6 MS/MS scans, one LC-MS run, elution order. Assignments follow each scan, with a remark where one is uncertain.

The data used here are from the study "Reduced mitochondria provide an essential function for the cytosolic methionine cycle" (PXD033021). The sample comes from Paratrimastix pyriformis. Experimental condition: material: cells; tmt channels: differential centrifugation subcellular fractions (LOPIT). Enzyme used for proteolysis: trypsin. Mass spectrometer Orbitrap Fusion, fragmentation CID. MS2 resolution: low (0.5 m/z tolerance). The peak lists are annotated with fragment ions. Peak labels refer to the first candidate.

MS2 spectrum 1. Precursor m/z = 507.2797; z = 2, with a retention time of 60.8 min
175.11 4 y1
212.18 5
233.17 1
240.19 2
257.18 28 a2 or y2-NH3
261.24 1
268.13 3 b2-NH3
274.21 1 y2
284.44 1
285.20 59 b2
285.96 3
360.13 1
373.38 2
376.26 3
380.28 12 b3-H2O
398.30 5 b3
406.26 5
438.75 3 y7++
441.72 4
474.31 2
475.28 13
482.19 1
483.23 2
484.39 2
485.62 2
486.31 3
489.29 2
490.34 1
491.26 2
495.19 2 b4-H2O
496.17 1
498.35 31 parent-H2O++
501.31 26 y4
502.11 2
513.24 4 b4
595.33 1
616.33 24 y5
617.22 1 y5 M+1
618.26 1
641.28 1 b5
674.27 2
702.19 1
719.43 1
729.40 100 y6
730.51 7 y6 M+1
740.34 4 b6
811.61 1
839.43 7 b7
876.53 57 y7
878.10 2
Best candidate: HFLDQVVR [confident]
Molecular formula: C46H72N14O12; Share of listed intensity explained: 84%; Backbone bonds with an ion: 7 of 7; Taxon: Paratrimastix pyriformis

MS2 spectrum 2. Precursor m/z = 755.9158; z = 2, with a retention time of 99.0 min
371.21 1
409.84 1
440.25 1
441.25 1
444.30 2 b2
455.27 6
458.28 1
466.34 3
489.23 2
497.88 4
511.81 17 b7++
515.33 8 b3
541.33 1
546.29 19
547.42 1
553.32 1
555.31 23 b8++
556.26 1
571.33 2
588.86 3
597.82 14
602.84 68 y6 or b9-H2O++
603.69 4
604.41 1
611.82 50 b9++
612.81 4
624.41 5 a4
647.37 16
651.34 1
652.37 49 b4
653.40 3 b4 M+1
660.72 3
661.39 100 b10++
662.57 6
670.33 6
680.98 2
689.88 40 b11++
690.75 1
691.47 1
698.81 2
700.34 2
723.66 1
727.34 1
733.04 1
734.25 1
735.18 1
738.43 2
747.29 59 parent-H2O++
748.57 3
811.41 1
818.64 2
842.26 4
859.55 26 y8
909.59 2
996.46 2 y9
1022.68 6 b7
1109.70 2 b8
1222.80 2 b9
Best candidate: (+229.16)-TLAHPC(+57.02)LSLVGN [confident]
Molecular formula: C63[13C]4H112N17[15N]O19S; Share of listed intensity explained: 78%; Backbone bonds with an ion: 8 of 11; Taxon: Paratrimastix pyriformis

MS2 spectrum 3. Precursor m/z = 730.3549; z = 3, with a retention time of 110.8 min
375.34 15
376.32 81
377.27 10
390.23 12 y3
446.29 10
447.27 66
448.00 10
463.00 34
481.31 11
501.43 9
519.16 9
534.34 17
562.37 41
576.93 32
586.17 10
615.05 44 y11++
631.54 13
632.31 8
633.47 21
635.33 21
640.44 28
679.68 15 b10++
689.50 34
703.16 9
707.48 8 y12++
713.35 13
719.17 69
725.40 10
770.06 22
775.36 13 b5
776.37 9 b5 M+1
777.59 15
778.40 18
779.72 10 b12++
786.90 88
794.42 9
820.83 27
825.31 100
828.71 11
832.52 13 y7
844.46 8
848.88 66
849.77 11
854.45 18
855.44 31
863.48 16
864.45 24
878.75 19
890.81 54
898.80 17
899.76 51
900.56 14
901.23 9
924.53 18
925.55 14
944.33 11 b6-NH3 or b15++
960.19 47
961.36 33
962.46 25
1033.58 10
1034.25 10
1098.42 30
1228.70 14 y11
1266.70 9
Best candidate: (+229.16)-AC(+57.02)GEQWPEGLEAEISQR [leaning]

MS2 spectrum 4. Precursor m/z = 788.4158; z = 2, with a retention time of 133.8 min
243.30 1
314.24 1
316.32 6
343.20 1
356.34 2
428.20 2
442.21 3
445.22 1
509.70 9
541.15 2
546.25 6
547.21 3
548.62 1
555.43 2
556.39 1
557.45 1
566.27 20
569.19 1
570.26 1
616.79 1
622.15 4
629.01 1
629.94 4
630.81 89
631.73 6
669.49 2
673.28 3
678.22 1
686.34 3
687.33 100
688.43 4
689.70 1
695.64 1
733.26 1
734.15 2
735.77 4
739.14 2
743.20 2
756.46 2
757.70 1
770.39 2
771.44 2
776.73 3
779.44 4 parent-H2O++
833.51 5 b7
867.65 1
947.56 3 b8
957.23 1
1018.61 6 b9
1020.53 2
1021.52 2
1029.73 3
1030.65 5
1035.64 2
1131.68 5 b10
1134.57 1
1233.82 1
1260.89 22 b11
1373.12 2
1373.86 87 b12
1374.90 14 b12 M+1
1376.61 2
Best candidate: (+229.16)-GGGFGEVNALEIPS [confident]
Molecular formula: C67[13C]4H111N16[15N]O23; Share of listed intensity explained: 31%; Backbone bonds with an ion: 6 of 13; Taxon: Paratrimastix pyriformis

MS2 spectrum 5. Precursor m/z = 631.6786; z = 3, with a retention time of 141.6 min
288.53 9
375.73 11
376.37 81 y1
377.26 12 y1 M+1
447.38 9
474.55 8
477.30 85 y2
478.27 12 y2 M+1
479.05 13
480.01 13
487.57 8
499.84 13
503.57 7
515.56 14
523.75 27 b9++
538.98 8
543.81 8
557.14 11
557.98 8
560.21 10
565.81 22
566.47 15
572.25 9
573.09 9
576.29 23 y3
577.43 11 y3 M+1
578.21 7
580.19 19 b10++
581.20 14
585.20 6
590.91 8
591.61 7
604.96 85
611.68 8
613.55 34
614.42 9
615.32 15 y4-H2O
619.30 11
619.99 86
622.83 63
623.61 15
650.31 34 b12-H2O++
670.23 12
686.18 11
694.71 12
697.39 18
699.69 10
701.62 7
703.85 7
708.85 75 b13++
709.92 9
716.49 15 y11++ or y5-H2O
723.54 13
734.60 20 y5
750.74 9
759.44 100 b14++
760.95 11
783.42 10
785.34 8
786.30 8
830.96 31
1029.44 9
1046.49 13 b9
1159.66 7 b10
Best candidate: TLC(+57.02)SEVENLITGVTK(+229.16) [confident]
Molecular formula: C78[13C]4H142N19[15N]O28S; Share of listed intensity explained: 42%; Backbone bonds with an ion: 5 of 14; Taxon: Paratrimastix pyriformis

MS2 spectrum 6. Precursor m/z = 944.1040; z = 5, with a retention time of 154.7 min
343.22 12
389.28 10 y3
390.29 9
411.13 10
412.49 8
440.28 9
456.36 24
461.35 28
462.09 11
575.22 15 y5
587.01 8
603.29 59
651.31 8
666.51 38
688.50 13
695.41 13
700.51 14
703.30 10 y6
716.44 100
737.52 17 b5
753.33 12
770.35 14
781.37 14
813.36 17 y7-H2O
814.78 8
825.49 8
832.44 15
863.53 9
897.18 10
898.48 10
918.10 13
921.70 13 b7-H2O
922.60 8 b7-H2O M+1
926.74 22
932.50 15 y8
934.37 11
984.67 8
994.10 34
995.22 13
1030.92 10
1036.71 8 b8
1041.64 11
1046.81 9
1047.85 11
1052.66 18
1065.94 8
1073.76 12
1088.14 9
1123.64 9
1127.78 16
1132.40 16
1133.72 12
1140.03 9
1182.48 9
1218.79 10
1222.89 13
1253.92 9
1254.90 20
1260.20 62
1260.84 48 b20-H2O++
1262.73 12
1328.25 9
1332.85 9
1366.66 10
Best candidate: (+229.16)-APILITTPMVQSM(+15.99)K(+229.16)PGSVIVDLASETGGNC(+57.02)QLTQQGETIR as its M+1 isotope [fairly confident]
Molecular formula: C196[13C]8H346N52[15N]2O66S3; Share of listed intensity explained: 16%; Backbone bonds with an ion: 6 of 39; Taxon: Paratrimastix pyriformis